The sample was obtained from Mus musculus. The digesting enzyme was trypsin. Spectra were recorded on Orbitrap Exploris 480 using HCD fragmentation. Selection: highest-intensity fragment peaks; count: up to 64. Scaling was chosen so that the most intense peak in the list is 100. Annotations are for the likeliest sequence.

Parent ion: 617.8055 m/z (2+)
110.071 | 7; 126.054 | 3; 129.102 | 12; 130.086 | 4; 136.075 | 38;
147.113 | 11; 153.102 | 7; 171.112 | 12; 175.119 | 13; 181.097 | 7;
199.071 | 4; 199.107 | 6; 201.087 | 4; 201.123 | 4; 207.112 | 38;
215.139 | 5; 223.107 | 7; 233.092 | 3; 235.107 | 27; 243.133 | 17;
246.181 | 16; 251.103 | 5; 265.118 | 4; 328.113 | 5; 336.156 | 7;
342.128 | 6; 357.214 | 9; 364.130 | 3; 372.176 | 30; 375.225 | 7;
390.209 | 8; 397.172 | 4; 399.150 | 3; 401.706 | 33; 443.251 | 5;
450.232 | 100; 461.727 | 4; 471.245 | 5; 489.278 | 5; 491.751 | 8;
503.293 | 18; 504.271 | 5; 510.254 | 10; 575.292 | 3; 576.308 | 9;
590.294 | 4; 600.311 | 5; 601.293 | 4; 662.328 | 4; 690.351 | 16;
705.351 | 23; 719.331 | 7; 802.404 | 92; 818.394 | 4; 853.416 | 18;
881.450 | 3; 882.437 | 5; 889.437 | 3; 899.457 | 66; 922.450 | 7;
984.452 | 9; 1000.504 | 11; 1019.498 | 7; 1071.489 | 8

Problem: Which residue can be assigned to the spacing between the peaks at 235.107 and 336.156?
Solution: A difference of 101.049 is observed; it matches threonine (T), residue mass 101.048.

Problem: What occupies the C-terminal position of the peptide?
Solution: The residue is arginine (R).

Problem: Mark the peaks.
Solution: 175.12 = y1 +R, 390.21 = y3 +QS, 503.29 = y4 +L, 705.35 = y6 +SD, 802.40 = y7 +P, 401.71 = y7^2, 899.46 = y8 +P, 450.23 = y8^2, 1000.50 = y9 +T, 235.11 = b2 +AY, 336.16 = b3 +T, 600.31 = y5-H2O, 601.29 = y5-NH3, 881.45 = y8-H2O, 882.44 = y8-NH3, 491.75 = y9-H2O^2, 207.11 = a2, 171.11 = internal-TP-CO, 181.10 = internal-TP-H2O, 199.11 = internal-TP, 265.12 = internal-YT, 397.17 = internal-PPSD, 510.25 = internal-PPSDL, 136.08 = Imm-Y

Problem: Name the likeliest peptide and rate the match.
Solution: AYTPPSDLQSR [almost certain, 99%]

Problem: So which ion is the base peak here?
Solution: At m/z 450.232 the ion is y8^2, which denotes the last 8 residues (PPSDLQSR), charge 2+.

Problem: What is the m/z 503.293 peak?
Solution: The ion at m/z 503.293 is y4, corresponding to the last 4 residues (LQSR), charge 1+.